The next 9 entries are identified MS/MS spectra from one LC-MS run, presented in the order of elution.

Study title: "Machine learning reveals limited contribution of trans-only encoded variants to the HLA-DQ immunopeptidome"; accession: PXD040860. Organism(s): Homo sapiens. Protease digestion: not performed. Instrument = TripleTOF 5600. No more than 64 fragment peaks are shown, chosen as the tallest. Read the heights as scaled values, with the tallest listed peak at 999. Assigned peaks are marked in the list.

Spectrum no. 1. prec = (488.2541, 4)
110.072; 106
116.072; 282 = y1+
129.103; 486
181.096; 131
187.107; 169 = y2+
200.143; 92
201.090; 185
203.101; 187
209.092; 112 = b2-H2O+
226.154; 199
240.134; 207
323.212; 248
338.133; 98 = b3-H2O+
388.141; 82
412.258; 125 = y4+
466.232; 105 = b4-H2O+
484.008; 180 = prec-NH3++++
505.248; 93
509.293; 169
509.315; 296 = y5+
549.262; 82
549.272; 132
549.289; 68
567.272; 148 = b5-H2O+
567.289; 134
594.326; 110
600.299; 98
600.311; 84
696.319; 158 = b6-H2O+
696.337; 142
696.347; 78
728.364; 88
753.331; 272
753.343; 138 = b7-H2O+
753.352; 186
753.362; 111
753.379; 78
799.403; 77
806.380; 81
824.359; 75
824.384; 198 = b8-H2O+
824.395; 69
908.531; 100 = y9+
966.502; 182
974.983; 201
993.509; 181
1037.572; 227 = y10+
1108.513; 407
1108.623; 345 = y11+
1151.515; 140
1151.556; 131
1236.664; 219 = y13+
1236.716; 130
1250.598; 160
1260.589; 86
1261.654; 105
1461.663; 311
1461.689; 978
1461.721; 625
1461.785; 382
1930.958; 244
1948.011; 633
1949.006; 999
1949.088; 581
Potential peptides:
1. EPEKTEGAAEAKAEPPKAP (confidence 90%)
Elemental formula: C84H136N22O31
Error: +6.7 ppm
Cleavages seen: 8 of 18
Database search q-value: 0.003
Protein: Brain acid soluble protein 1 (BASP1, P80723)
Measured neutral mass: 1948.987 Da

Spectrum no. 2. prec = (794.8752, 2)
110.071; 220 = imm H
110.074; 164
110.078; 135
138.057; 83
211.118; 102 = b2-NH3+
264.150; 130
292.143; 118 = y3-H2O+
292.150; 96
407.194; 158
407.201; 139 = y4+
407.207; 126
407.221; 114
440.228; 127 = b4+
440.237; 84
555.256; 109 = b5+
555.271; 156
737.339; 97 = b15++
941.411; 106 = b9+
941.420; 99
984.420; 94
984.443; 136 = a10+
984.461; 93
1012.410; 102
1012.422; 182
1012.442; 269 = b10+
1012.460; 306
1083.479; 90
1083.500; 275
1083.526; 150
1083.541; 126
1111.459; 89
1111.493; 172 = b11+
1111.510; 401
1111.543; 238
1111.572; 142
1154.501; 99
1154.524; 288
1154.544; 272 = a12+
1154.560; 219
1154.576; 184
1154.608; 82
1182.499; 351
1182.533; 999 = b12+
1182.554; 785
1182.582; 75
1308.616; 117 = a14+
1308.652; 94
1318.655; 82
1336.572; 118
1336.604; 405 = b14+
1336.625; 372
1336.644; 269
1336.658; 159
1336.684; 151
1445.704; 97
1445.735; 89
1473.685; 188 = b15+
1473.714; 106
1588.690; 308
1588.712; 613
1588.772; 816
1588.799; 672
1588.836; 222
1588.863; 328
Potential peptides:
1. ARPDDEEGAAVAPGHP (confidence 99%)
Elemental formula: C66H101N21O25
Error: +5.1 ppm
Cleavages seen: 8 of 15
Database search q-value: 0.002
Protein: Choline/ethanolamine transporter FLVCR1 (FLVCR1, Q9Y5Y0)
Measured neutral mass: 1587.736 Da

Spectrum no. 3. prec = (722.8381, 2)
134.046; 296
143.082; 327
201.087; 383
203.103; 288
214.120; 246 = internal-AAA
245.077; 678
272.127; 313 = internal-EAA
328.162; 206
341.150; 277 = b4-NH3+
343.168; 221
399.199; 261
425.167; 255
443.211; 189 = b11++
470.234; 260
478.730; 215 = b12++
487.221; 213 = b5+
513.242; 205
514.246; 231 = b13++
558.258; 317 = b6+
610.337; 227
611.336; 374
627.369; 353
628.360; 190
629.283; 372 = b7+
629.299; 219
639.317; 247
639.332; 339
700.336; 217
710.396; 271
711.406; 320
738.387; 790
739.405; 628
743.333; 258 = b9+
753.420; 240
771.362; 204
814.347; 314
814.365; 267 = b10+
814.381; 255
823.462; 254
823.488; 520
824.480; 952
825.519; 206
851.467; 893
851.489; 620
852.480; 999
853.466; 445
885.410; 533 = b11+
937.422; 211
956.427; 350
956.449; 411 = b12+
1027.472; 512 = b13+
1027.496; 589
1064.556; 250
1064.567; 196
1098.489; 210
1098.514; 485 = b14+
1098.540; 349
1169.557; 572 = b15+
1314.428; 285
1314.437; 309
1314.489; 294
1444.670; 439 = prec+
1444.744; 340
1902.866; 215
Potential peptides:
1. GGKDEAAGGAAAAAAEAG (confidence 99%)
Elemental formula: C57H93N19O25
Error: +1.8 ppm
Cleavages seen: 10 of 17
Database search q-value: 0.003
Protein: Myristoylated alanine-rich C-kinase substrate (MARCKS, P29966)
Measured neutral mass: 1443.662 Da

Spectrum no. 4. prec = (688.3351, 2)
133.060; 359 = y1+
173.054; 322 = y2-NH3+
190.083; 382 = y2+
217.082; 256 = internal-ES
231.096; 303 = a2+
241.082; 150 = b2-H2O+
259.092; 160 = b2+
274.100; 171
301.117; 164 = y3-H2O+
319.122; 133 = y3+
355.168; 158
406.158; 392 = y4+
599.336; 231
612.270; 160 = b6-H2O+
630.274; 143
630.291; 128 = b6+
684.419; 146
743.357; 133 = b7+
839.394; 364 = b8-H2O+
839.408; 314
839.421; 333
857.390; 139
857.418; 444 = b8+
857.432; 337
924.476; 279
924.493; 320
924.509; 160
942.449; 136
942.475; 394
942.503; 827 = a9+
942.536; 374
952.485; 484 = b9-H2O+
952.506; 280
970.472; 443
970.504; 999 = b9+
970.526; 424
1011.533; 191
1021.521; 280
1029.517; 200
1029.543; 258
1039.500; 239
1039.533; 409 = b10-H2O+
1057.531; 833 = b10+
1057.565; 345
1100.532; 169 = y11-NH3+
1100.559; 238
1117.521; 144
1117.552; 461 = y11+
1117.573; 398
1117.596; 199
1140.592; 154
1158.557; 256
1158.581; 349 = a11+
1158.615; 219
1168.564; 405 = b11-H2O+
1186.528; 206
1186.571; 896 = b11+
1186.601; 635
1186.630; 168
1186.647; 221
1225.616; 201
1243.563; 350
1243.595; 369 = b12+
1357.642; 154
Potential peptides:
1. EESGARINISEGN (confidence 90%)
Elemental formula: C54H90N18O24
Error: +13.2 ppm
Cleavages seen: 8 of 12
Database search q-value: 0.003
Measured neutral mass: 1374.656 Da

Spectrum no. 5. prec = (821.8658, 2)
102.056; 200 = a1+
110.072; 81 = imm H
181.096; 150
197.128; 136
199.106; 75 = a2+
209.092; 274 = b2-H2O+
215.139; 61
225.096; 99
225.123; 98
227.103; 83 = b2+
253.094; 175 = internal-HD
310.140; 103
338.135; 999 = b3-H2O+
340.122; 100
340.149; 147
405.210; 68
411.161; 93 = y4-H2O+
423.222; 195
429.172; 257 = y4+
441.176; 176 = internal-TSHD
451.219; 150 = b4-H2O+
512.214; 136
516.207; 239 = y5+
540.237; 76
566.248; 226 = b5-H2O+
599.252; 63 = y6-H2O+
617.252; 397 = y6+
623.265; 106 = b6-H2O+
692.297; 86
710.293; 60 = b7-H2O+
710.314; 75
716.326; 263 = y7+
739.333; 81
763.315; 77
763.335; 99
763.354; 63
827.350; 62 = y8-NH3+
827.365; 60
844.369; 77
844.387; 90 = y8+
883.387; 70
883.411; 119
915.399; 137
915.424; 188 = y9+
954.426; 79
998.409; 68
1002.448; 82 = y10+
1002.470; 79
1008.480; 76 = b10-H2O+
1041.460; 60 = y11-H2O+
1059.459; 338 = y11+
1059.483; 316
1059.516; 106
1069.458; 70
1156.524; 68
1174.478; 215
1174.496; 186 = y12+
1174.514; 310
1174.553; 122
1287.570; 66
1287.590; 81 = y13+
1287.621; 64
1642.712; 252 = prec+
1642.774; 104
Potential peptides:
1. EPELDGSAQVTSHDAS (confidence 99%)
Elemental formula: C66H103N19O30
Error: +3.2 ppm
Cleavages seen: 11 of 15
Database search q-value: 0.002
Protein: Glucose-6-phosphate isomerase (GPI, P06744)
Measured neutral mass: 1641.717 Da

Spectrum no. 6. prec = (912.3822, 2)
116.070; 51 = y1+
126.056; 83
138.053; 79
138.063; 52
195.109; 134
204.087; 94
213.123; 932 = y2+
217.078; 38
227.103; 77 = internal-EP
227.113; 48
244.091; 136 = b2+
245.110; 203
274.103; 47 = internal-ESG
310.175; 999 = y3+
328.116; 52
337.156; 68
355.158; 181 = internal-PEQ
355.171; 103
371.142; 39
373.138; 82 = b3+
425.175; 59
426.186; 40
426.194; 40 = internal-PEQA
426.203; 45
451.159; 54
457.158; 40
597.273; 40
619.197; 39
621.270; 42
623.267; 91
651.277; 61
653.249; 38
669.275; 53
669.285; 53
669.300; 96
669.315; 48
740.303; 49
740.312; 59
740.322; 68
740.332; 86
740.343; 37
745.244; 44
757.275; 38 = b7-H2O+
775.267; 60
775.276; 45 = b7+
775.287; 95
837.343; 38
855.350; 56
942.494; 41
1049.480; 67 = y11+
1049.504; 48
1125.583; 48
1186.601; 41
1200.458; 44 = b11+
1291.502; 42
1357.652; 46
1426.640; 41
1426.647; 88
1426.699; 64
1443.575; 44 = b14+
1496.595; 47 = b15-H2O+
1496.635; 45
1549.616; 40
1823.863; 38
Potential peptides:
1. NEEESGEPEQAAGDAPPP (confidence 90%)
Elemental formula: C74H110N20O34
Error: +0.3 ppm
Cleavages seen: 8 of 17
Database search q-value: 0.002
Protein: NEDD4 family-interacting protein 1 (NDFIP1, Q9BT67)
Measured neutral mass: 1822.750 Da

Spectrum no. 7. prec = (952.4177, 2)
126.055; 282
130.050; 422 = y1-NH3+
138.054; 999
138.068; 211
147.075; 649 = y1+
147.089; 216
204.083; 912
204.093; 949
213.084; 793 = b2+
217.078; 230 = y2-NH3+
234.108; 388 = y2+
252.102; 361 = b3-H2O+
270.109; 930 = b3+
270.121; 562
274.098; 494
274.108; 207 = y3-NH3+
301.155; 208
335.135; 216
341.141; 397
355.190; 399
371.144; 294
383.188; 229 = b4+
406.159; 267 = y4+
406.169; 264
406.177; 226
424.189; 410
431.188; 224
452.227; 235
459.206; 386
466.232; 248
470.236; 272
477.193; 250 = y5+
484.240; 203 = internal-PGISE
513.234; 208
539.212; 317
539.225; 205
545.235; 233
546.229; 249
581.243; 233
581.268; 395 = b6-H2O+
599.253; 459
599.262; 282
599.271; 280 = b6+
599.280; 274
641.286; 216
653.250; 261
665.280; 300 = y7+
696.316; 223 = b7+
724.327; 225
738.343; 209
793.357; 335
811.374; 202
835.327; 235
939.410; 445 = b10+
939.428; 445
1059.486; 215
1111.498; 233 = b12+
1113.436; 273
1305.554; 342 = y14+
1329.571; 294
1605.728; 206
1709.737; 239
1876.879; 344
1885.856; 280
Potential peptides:
1. DPGISEPDGATAQTSADGSQ (confidence 99%)
Elemental formula: C75H118N22O36
Error: +6.8 ppm
Cleavages seen: 12 of 19
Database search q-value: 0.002
Protein: Melanoma-associated antigen D1 (MAGED1, Q9Y5V3)
Measured neutral mass: 1902.821 Da

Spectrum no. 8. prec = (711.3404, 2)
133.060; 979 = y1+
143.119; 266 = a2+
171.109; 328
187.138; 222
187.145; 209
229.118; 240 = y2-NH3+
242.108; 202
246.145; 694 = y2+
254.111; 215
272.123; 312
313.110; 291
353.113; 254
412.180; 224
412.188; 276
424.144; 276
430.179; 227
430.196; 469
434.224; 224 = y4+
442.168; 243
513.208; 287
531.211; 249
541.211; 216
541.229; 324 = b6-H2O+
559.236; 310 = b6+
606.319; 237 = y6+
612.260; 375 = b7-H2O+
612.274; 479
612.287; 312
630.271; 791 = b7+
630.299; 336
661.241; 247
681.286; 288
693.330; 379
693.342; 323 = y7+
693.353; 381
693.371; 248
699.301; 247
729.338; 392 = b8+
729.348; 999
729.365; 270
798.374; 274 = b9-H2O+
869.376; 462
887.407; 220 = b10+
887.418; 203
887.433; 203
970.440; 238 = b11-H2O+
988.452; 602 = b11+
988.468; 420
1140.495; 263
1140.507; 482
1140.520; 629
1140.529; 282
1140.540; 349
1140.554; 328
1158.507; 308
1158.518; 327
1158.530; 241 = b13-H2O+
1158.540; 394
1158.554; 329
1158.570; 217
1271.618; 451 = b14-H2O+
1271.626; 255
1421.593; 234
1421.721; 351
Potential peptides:
1. VAEDGSAVSATSTIN (confidence 99%)
Elemental formula: C57H96N16O26
Error: -1.3 ppm
Cleavages seen: 8 of 14
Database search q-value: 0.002
Measured neutral mass: 1420.666 Da

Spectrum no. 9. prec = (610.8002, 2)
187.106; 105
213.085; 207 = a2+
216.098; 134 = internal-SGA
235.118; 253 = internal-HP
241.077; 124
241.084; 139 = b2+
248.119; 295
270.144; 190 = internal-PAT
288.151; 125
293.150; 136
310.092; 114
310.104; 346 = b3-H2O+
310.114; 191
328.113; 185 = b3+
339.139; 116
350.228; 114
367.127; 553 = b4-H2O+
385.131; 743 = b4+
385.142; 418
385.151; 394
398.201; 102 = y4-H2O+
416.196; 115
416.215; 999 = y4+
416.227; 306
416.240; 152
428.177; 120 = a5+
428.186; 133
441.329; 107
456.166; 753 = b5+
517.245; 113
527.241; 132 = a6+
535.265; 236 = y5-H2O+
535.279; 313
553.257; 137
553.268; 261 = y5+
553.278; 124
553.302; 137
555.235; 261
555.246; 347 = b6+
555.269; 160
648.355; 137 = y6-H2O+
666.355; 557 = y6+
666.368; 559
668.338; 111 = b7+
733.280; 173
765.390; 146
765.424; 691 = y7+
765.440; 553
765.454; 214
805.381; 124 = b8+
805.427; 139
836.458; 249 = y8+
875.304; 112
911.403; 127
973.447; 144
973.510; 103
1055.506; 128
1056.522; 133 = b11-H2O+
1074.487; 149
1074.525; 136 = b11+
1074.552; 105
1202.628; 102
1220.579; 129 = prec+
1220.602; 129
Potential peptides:
1. (pyro)-QESGAVIHPATQ (confidence 99%)
Elemental formula: C52H81N15O19
Error: +2.1 ppm
Cleavages seen: 8 of 11
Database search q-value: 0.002
Protein: Tumor necrosis factor receptor superfamily member 19 (TNFRSF19, Q9NS68)
Measured neutral mass: 1219.586 Da